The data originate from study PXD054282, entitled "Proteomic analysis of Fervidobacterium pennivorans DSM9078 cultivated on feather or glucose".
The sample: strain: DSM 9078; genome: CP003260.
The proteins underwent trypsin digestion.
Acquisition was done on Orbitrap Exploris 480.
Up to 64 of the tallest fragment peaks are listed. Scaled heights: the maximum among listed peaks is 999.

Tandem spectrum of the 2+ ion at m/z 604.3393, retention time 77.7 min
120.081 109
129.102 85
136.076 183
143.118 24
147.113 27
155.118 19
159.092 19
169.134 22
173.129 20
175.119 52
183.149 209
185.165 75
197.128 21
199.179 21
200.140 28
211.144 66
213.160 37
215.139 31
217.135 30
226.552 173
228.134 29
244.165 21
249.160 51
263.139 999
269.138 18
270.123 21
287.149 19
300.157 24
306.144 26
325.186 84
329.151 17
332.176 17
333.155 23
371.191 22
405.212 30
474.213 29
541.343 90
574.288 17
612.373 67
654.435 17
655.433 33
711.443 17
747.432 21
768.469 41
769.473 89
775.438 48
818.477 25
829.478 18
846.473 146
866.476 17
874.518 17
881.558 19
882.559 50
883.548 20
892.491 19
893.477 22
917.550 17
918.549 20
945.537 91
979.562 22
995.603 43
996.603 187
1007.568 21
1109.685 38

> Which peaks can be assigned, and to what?
* 120.081 = imm F
* 136.076 = imm Y
* 169.134 = internal VP-CO
* 197.128 = internal VP
* 263.139 = y2
* 300.157 = internal AEV
* 306.144 = internal AYA
* 371.191 = internal AEVA
* 405.212 = internal VAYA
* 612.373 = b6
* 775.438 = b7
* 818.477 = a8
* 846.473 = b8
* 917.550 = a9
* 918.549 = a9 M+1
* 945.537 = b9

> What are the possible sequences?
KLAEVAYAVPF
Match confidence: 0.99

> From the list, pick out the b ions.
b6, b7, b8 and b9.

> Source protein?
Tripartite tricarboxylate transporter substrate binding protein (Ferpe_0139, H9U9V1), residues 281 to 291.

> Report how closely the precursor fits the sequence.
From the calculated m/z, 604.3397, an error of -0.7 ppm follows.